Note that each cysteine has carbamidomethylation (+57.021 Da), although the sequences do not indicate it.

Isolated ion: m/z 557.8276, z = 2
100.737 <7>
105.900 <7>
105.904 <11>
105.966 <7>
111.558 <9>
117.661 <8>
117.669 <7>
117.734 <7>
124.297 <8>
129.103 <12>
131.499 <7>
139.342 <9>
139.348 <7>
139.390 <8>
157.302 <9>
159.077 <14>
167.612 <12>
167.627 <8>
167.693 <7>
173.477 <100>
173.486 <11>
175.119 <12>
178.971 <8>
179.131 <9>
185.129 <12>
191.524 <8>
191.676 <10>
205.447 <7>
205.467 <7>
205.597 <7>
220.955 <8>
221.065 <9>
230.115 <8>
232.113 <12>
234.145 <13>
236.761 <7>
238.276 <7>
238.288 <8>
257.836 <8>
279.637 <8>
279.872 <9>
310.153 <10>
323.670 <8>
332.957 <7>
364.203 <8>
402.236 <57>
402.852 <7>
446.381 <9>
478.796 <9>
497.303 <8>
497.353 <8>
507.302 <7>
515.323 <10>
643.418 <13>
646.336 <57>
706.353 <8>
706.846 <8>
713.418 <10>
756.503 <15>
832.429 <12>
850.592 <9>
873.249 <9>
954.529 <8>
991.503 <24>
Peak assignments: 234.145 is y2; 402.236 is y4; 515.323 is y5; 643.418 is y6; 756.503 is y7; 478.796 is y9^2+; 507.302 is y10^2+; 159.077 is b2; 230.115 is b3; 713.418 is b7; 129.103 is y1-18; 497.303 is y5-18
Ranking:
* TGAEIKIPASK, probability 0.99
Modifications: none
Calculated monoisotopic mass: 1113.6394 Da
Cleavages seen: 8 of 10
Organism: Nitratidesulfovibrio vulgaris
Neutral mass: 1113.641 Da

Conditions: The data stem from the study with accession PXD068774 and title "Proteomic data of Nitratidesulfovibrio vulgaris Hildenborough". Material from Nitratidesulfovibrio vulgaris str. Hildenborough was analysed. Experimental condition: strain: Hildenborough DSM 644; material: whole cell pellet; treatment: no sulfamethoxazole; dose: 0 µM; medium: hydrogen, acetate, sulfate; time: day 31, late stationary phase; extract: tryptic digest of crude extract. Enzyme: trypsin. These are HCD spectra acquired on Orbitrap Fusion.